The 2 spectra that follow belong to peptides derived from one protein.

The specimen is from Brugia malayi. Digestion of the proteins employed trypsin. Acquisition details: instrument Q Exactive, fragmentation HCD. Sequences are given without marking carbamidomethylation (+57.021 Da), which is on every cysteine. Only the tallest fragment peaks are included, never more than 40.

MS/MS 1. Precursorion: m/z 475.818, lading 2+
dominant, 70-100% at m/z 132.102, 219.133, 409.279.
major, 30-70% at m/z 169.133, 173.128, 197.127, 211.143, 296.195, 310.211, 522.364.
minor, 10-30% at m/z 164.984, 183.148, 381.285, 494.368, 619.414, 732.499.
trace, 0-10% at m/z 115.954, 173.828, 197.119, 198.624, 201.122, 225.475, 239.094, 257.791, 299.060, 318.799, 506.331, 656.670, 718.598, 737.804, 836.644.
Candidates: {"IPVVLPISL": 0.99}
What each peak is:
132.102	y1
169.133	int(PV-CO)
183.148	a2
197.127	int(PV)
201.122	y2-H2O
211.143	b2
219.133	y2
296.195	int(PVV)
310.211	b3
381.285	a4
409.279	b4
494.368	a5
506.331	int(PVVLP)
522.364	b5
619.414	b6
732.499	b7

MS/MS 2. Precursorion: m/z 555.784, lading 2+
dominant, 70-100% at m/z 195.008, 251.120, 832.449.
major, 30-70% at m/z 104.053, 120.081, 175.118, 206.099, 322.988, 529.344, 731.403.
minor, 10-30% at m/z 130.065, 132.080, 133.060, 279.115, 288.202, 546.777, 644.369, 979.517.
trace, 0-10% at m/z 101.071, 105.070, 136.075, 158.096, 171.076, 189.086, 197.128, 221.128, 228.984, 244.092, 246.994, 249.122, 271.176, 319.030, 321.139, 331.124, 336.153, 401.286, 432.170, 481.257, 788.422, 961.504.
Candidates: {"MFTSDQIIR": 0.99}
What each peak is:
101.071	imm Q
104.053	imm M
120.081	imm F
171.076	int(TS-H2O)
175.118	y1
189.086	int(TS)
221.128	int(FT-CO)
244.092	int(DQ)
249.122	int(FT)
251.120	a2
271.176	y2-NH3
279.115	b2
288.202	y2
331.124	int(SDQ)
336.153	int(FTS)
401.286	y3
432.170	int(TSDQ)
481.257	y8-H2O^2
529.344	y4
546.777	p-H2O^2
644.369	y5
731.403	y6
832.449	y7
961.504	y8-H2O
979.517	y8

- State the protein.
  UNC-52/Perlecan, putative (Bm8494, A0A4E9FES7).